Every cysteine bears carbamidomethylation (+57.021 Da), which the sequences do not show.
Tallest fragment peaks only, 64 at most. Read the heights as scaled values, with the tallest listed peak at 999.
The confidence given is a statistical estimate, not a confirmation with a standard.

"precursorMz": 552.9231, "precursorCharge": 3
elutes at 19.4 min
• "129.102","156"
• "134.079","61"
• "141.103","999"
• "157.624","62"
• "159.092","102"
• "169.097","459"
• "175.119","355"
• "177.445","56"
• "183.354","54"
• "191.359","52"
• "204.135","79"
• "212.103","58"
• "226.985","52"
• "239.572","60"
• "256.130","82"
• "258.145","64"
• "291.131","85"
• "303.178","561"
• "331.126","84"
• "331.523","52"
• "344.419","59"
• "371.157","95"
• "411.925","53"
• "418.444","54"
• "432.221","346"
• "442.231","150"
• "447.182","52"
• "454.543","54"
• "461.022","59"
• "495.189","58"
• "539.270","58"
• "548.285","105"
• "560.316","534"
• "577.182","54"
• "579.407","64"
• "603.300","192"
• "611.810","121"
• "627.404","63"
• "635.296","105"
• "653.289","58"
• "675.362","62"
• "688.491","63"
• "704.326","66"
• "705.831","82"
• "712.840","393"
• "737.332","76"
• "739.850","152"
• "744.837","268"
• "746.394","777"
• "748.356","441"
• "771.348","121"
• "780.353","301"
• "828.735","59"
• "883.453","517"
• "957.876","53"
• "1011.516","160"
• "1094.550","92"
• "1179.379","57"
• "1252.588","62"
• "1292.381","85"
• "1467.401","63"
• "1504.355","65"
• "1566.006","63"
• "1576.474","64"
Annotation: 141.103 = a2 | 159.092 = imm(W) | 169.097 = b2 | 175.119 = y1 | 256.130 = b3 | 258.145 = int. KE | 303.178 = y2 | 331.126 = int. SDQ | 371.157 = b4 | 432.221 = y3 | 442.231 = y6 2+ | 447.182 = b8-H2O 2+ | 560.316 = y4 | 635.296 = y9-NH3 2+ | 712.840 = y11-CH4SO 2+ | 744.837 = y11 2+ | 746.394 = y5 | 748.356 = y12-CH4SO 2+ | 771.348 = y12-H2O 2+ | 780.353 = y12 2+ | 883.453 = y6 | 1011.516 = y7 | 1094.550 = y8-CH4SO
Match: PASDQM[Oxidation]QHWKEQR
ID confidence: confident
Alternative assignments: none found
Mods: oxidation on M6; From protein: Catalase (CAT, P04040); Protein positions: 7-19; Organism: Homo sapiens; Order not shown by the fragments: Q5-M6

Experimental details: This sample is of Homo sapiens origin. The sample: clinical group: histologically normal; time: fetal; material: liver; extract: basic reversed-phase peptide fractionation; method: basic reversed-phase fractionation, LTQ Orbitrap Elite; fraction: 10. Fragmentation by HCD.